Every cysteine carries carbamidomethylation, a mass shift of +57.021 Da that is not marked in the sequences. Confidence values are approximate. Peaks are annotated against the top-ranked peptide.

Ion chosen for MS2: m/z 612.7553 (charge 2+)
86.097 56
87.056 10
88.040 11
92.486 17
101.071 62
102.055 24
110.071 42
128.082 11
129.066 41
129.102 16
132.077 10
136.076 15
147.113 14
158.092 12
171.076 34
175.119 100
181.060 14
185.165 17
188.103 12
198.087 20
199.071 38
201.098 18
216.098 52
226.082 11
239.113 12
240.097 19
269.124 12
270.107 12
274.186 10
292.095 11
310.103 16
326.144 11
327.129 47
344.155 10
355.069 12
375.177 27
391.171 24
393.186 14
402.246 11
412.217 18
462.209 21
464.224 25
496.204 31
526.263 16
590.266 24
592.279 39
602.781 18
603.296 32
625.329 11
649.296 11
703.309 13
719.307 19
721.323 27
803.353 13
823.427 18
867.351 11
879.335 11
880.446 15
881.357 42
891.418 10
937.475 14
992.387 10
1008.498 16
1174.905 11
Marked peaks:
| m/z | ion |
|---|---|
| 87.056 | immonium N |
| 101.071 | immonium Q |
| 102.055 | immonium E |
| 158.092 | y1-NH3 |
| 175.119 | y1 |
| 188.103 | a2 |
| 198.087 | b2-H2O |
| 199.071 | b2-NH3 |
| 216.098 | b2 |
| 326.144 | b3-H2O |
| 327.129 | b3-NH3 |
| 344.155 | b3 |
| 375.177 | y2-H2O |
| 393.186 | y2 |
| 464.224 | y3 |
| 496.204 | y7-H2O++ |
| 592.279 | y4 |
| 703.309 | y5-H2O |
| 721.323 | y5 |
| 881.357 | y6 |
| 992.387 | y7-NH3 |
Putative peptide: TNQCEQAW[Dioxidation]R
Match confidence: 90%
Other possibilities: none in contention
PTMs: dioxidation on W8; Theoretical neutral mass: 1223.4989 Da; Precursor mass error: -2.4 ppm; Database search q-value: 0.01; Protein match: Alcohol dehydrogenase 1-like (LOC115566408, A0A671WYC0); Species: Sparus aurata; Neutral mass: 1223.496 Da; Order taken from the database: T1-N2

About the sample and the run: Origin (species): Sparus aurata. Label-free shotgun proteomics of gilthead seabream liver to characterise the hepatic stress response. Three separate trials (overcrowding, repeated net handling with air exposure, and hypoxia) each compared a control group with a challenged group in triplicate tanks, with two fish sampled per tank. Sample conditions: material: liver; trial: net handling; time: 45 days. Peptides were generated by digestion with trypsin. What were the spectra measured on? Q Exactive.